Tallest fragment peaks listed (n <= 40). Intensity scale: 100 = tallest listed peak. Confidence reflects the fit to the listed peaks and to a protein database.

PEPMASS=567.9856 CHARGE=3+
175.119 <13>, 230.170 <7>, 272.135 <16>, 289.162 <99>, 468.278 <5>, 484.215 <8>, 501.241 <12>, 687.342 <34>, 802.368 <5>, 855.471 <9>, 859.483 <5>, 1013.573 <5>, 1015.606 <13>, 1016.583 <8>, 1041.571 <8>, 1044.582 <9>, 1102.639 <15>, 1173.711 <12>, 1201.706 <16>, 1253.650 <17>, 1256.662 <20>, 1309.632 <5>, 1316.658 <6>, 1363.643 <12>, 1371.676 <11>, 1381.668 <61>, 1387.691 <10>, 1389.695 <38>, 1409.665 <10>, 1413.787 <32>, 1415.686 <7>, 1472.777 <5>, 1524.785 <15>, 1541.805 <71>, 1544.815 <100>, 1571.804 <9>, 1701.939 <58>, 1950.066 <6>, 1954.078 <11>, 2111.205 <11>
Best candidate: (+304.21)-YK(+304.21)DSVPDNR [high, 99%]
Chemical formula: C62[13C]14H122N16[15N]4O23 | Monoisotopic mass: 1700.9343 Da | Share of listed intensity explained: 41% | Backbone bonds with an ion: 7 of 8 | Observed mass: 1700.935 Da
Peak assignments:
mz,ion
175.119,y1
289.162,y2
501.241,y4
687.342,y6
802.368,y7
468.278,b1
1015.606,b3
1102.639,b4
1201.706,b5
1413.787,b7
272.135,y2-NH3
484.215,y4-NH3
1173.711,a5
1701.939,prec

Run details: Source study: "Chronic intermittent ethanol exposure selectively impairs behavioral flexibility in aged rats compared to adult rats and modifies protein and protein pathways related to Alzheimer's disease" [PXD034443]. Source species: Rattus norvegicus. Sample conditions: material: hippocampus; time: aged (70 weeks old at start); tmt mix: ethanol gavage and water gavage rats; fraction: 4. Protease: trypsin. Note that the instrument was Q Exactive HF.